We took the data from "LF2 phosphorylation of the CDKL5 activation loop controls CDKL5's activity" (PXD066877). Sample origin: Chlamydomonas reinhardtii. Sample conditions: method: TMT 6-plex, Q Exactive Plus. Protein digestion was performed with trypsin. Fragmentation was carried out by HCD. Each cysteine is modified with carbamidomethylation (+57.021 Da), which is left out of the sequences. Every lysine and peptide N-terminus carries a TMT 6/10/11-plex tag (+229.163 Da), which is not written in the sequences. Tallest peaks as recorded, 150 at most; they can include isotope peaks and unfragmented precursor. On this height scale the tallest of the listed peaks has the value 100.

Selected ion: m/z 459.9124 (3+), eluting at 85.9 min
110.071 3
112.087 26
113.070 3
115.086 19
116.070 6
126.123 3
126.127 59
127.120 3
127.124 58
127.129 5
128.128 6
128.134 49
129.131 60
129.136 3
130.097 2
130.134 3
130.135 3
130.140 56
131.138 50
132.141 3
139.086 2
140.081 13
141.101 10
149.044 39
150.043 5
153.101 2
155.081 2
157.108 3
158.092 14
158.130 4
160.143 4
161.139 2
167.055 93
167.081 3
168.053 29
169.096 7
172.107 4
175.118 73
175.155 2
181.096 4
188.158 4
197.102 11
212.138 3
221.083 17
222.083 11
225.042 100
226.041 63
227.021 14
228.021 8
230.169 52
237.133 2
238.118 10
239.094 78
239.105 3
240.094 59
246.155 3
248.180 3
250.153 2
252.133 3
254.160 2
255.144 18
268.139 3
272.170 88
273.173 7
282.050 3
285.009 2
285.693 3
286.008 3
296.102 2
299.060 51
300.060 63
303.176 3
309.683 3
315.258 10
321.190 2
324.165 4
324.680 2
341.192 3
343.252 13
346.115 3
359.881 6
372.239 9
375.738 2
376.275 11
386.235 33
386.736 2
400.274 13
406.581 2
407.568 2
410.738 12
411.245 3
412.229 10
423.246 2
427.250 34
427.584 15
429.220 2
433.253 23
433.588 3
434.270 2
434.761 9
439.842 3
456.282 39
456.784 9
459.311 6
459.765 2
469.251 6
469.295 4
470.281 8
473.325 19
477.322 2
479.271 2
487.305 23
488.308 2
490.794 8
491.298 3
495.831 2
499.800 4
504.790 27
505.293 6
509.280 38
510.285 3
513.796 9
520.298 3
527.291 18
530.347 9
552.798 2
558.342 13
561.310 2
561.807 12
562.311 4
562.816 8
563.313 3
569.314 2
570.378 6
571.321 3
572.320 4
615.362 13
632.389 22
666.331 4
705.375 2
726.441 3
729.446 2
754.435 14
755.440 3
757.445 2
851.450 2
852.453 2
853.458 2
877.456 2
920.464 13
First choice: IGSAGRPAS[Phospho]PR, 99%
Formula: C52[13C]4H98N18[15N]O19P
Precursor error: +1.8 ppm
Bond coverage: 10 of 10
Protein: Calcium-transporting ATPase (CHLRE_02g145100v5, A0A2K3E3U6)
Taxon: Chlamydomonas reinhardtii
Precursor neutral mass: 1376.715 Da
Annotation: Imm-R-NH3 (112.087); reporter (126.123); reporter (126.127); reporter (127.120); reporter (127.124); reporter (127.129); reporter (128.128); reporter (128.134); reporter (129.131); reporter (129.136); reporter (130.134); reporter (130.135); reporter (130.140); reporter (131.138); reporter iso1 (132.141); y1-H2O (157.108); y1-NH3 (158.092); y1 (175.118); tag ion (230.169); y2-H2O (254.160); y2-NH3 (255.144); y2 (272.170); y2 iso1 (273.173); a1 (315.258); y3-H3PO4 (341.192); b1 (343.252); b6(2+) (386.235); b6(2+) iso1 (386.736); b2 (400.274); y4-H3PO4 (412.229); p-H3PO4(3+) (427.250); p-H3PO4(3+) iso1 (427.584); b7(2+) (434.761); y10-H3PO4(2+) (469.251); b3-H2O (469.295); b8(2+) (470.281); b3 (487.305); b3 iso1 (488.308); b9-H3PO4(2+) (504.790); b9-H3PO4(2+) iso1 (505.293); y5-H3PO4 (509.280); y5-H3PO4 iso1 (510.285); a4 (530.347); b4 (558.342); b5 (615.362); b6-NH3 (754.435); b6-NH3 iso1 (755.440)